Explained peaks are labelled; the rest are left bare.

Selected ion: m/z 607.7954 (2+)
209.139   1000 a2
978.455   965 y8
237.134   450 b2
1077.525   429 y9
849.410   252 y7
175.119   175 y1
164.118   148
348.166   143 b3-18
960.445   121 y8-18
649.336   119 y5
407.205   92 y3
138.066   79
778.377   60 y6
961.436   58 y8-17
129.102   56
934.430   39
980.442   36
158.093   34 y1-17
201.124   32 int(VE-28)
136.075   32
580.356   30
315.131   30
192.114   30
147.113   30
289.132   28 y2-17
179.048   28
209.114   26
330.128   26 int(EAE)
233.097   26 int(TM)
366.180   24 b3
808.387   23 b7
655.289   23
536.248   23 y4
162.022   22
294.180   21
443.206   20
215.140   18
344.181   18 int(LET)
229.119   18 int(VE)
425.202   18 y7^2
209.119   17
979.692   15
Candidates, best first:
* HVEAELETMR | almost certain
Chemical formula: C50H83N15O18S
Theoretical neutral mass: 1213.5761 Da
Intensity explained: 85%
Cleavages seen: 8 of 9
Protein match: Chromosome partition protein Smc (smc, Q1LNG7)
Protein's organism: Cupriavidus metallidurans
Observed mass: 1213.576 Da

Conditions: Organism of origin: Cupriavidus metallidurans CH34. The sample: medium: Tris-buffered mineral salt medium with sodium gluconate. The peptides come from proteins digested with trypsin. Which instrument and fragmentation? Orbitrap Exploris 480 and HCD.